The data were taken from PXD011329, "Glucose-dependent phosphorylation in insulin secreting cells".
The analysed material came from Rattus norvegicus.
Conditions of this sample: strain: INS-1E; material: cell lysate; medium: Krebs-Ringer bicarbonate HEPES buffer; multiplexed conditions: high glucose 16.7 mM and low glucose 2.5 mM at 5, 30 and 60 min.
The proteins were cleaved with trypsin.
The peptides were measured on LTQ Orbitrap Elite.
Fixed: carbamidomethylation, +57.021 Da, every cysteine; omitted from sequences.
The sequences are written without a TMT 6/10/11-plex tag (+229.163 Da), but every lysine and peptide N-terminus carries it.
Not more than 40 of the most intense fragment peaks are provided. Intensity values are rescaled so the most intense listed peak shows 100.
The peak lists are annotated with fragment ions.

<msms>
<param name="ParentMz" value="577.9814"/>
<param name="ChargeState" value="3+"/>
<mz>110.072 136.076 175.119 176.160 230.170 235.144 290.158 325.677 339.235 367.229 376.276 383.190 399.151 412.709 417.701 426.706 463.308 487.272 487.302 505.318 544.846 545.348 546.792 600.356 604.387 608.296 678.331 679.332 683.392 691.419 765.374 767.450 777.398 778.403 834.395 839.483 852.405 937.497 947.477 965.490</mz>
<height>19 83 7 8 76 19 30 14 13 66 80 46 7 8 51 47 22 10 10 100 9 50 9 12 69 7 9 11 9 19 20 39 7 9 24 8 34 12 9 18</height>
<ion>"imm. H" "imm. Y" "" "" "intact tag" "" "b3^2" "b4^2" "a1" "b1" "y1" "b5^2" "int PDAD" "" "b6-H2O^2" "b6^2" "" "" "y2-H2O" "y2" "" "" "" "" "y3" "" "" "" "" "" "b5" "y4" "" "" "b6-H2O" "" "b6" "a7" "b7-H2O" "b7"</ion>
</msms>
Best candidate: HPDADSLYVEK [firm]
Modifications: only the fixed ones; Formula: C72[13C]8H124N16[15N]2O24; Monoisotopic mass: 1730.9245 Da; Explained intensity: 79%; Bond coverage: 9 of 10; Protein: Tyrosine--tRNA ligase, cytoplasmic (Yars1, Q4KM49); Precursor neutral mass: 1730.922 Da; Order not shown by the fragments: P2-D3